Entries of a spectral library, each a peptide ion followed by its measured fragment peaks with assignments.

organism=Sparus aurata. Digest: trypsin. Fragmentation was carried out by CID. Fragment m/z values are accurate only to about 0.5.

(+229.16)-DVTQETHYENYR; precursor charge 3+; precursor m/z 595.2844
589.46: 100 <parent-H2O+++> | 491.98: 89 <y7++>
744.47: 83 <y5> | 441.41: 60 <y6++>
802.38: 59 <b5> | 581.27: 56 <y4>
521.01: 41 <b7++> | 903.38: 34 <b6>
745.41: 33 <y5 M+1> | 590.18: 27
803.38: 27 <b5 M+1> | 511.82: 24 <b7-H2O++>
815.38: 22 | 724.33: 22 <b10++>
452.32: 21 <y3> | 881.48: 21 <y6>
583.77: 19 | 666.78: 19 <b9++>
673.49: 16 <b4> | 814.58: 14
882.54: 14 <y6 M+1> | 574.87: 13
743.73: 13 | 805.72: 12 <b11++>
885.43: 12 | 444.02: 11
506.79: 10 | 982.43: 10 <y7>
813.93: 10 | 545.42: 10 <b3>
582.36: 9 <y4 M+1> | 720.69: 9 <y11++>
904.48: 9 <b6 M+1> | 588.37: 9
667.50: 9 | 746.38: 9
568.44: 8 | 338.26: 8 <y2>
816.26: 8 | 345.37: 7 <b1>
Conf.: 99%

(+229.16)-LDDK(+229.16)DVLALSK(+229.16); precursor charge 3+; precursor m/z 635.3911
523.55: 100 <b5++> | 573.23: 51 <b6++ or b3>
666.80: 41 <y8++> | 629.48: 29
875.79: 27 | 721.80: 24 <b9++>
664.94: 23 <b8++> | 874.72: 22
859.56: 19 <y6> | 873.86: 19
463.38: 15 <y2> | 665.71: 15
613.27: 15 | 630.23: 13
723.98: 13 <y9++> | 576.48: 10 <y3>
458.45: 10 <b2> | 860.64: 9 <y6 M+1>
647.62: 9 <y4> | 724.74: 9
760.63: 8 <y5> | 376.33: 7 <y1>
838.27: 7 | 574.23: 6
765.30: 6 <b10++> | 624.85: 6
524.51: 5 | 465.80: 5
551.21: 5 | 628.73: 4
720.95: 4 | 674.35: 4
756.12: 4 | 865.47: 4
615.67: 4 | 491.37: 4
782.27: 3 | 781.56: 3 <y10++>
466.59: 3 | 515.92: 3
Conf.: 99%

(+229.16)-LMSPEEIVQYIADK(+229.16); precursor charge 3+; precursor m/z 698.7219
802.26: 100 | 766.76: 79 <b11++>
710.56: 30 <b10++> | 802.93: 25 <b12++>
767.44: 24 | 491.37: 24 <y2>
562.46: 19 <y3> | 859.81: 14 <b13++>
564.78: 14 <b8++> | 376.38: 12 <y1>
473.52: 9 <y2-H2O> | 313.31: 8
544.53: 8 <y3-H2O> | 860.42: 7
859.14: 7 | 675.46: 5 <y4>
868.31: 5 | 628.90: 5 <b9++>
687.38: 4 | 472.90: 3
1128.59: 3 <b8> | 663.06: 3
817.91: 3 | 686.26: 2
492.42: 2 <y2 M+1> | 657.55: 2 <y4-H2O>
515.10: 2 | 1029.65: 2 <b7>
572.37: 2 | 1256.81: 2 <b9>
709.86: 2 | 838.55: 2 <y5>
692.25: 2 | 230.17: 2
561.74: 2 | 563.41: 2 <y3 M+1>
689.16: 2 | 916.58: 2 <b6>
663.95: 1 | 1028.99: 1
Conf.: 99%

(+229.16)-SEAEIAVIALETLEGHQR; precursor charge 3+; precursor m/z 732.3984
557.44: 100 <b9++> | 727.05: 74
522.06: 64 | 497.35: 64 <y4>
613.91: 47 <b10++> | 626.39: 47 <y5>
929.43: 44 <b7> | 465.32: 44 <b7++>
776.46: 44 <b13-H2O++> | 840.47: 33 <y7>
947.78: 30 | 969.42: 28 <y8>
830.35: 27 <b6> | 720.56: 25
726.32: 25 <parent-H2O+++> | 841.52: 22 <y7 M+1>
930.56: 21 <b7 M+1> | 1011.73: 20
415.79: 20 <b6++> | 1042.46: 18 <b8>
777.47: 17 | 1113.53: 17 <b9>
719.63: 17 | 946.87: 16 <b16++>
933.18: 16 | 498.37: 16 <y4 M+1>
627.45: 15 <y5 M+1> | 1011.00: 15 <b17++>
1082.62: 15 <y9> | 440.36: 15 <y3>
970.57: 14 <y8 M+1> | 303.18: 13 <y2>
1153.55: 12 <y10> | 831.42: 12 <b6 M+1>
1114.54: 12 <b9 M+1> | 521.42: 11
558.52: 11 | 1154.62: 11 <y10 M+1>
646.40: 10 <b4> | 759.47: 10 <b5>
Conf.: 99%

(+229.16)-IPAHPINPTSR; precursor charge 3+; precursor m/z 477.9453
392.92: 100 <y7++> | 593.91: 88
639.25: 69 | 648.48: 68 <b4>
574.37: 68 <y5> | 784.45: 45 <y7>
638.10: 42 | 640.62: 41
511.30: 40 <b3> | 324.89: 38 <b4++>
472.09: 32 <parent-H2O+++> | 248.28: 25
388.40: 25 | 460.28: 23 <y4>
649.33: 22 <b4 M+1> | 785.52: 21 <y7 M+1>
415.70: 18 | 472.96: 18
266.74: 17 | 429.77: 16 <b6++>
575.49: 16 <y5 M+1> | 647.86: 16
640.02: 15 | 687.38: 15 <y6>
442.57: 14 | 461.55: 13 <y8++>
230.23: 11 | 512.40: 11 <b3 M+1>
629.35: 11 <b10++> | 376.29: 10
620.58: 9 | 538.73: 9
603.06: 9 | 247.66: 9
310.88: 9 | 430.50: 9
601.62: 8 | 343.24: 8 <b1>
416.32: 7 | 183.05: 7
Conf.: 99%